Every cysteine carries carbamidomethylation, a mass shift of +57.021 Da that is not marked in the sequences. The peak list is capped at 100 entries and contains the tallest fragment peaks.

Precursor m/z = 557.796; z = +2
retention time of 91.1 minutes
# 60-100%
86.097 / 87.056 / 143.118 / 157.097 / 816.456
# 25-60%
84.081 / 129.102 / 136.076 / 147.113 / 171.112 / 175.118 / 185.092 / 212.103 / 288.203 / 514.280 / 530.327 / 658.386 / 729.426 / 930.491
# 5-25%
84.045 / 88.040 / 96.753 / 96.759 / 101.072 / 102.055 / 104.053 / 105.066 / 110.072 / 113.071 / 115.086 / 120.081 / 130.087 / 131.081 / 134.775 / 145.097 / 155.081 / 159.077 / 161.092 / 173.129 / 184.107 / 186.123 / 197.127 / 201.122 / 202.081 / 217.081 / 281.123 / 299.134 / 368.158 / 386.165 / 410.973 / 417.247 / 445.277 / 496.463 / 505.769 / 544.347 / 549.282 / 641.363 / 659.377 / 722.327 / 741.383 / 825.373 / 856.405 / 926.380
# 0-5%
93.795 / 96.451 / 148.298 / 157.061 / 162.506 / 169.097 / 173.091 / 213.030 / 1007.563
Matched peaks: 175.118 y(1)+, 288.203 y(2)+, 417.247 y(3)+, 530.327 y(4)+, 658.386 y(5)+, 729.426 y(6)+, 816.456 y(7)+, 930.491 y(8)+, 514.280 y(9)++, 185.092 b(2)+, 299.134 b(3)+, 386.165 b(4)+, 641.363 y(5)-NH3+, 505.769 y(9)-NH3++, 281.123 b(3)-H2O+, 368.158 b(4)-H2O+, 157.097 a(2)+, 549.282 parent-NH3++, 131.081 int. SA-CO, 159.077 int. SA, 184.107 int. PN-CO, 202.081 int. NS, 212.103 int. PN, 84.045 Imm-E-H2O, 86.097 Imm-L/I, 87.056 Imm-N, 101.072 Imm-Q, 102.055 Imm-E
Interpretation: SPNSAQLELR - firm
Calculated mass: 1113.5778 Da
Explained intensity: 63%
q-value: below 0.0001
Residues whose order the peaks leave open: none

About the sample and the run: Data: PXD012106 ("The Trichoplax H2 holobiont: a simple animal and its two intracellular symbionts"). This sample is of Trichoplax sp. H2 origin. Sample conditions: material: whole animals. The protease here was trypsin. Peptides were fragmented with HCD and the spectra were recorded on Q Exactive.